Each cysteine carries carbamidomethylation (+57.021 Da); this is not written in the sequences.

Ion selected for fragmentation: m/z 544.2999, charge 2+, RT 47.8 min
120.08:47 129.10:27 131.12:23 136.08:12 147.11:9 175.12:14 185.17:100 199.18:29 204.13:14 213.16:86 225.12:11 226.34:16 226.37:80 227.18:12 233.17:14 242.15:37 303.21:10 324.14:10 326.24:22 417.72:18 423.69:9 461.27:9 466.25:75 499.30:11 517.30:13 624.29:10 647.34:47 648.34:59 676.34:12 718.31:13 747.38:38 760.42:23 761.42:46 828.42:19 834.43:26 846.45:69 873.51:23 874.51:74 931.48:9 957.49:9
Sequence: LQVACDLLR [99%]
PTMs: only the fixed ones; Molecular formula: C46H82N14O14S; Theoretical neutral mass: 1086.5856 Da; Mass error: -0.3 ppm; Neutral mass: 1086.585 Da
Annotation:
y1 175.12
y5 676.34
y6 747.38
y7 846.45
b2 242.15
y8-NH3 957.49
b2-NH3 225.12

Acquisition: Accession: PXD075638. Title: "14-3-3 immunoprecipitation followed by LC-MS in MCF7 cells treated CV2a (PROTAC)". Organism(s): Homo sapiens. The study tests whether a molecular glue-based PROTAC (CV2a), linking a 14-3-3/ERα stabilizer to a VHL ligand, stabilizes the 14-3-3/ERα complex in cells. MCF7 cells were treated with vehicle (DMSO) or 10 µM CV2a for 6 or 24 h, and endogenous 14-3-3 was immunoprecipitated and its interactors were profiled by label-free LC-MS/MS. Pan-14-3-3 antibody immunoprecipitation from 1 mg lysate on protein A/G magnetic beads, on-bead trypsin digestion, C18 desalting; nanoLC C18 50 cm, 68 min gradient, Orbitrap Exploris 480, DDA HCD positive mode. The proteins had been digested by trypsin. Fragmentation: HCD; instrument: Orbitrap Exploris 480.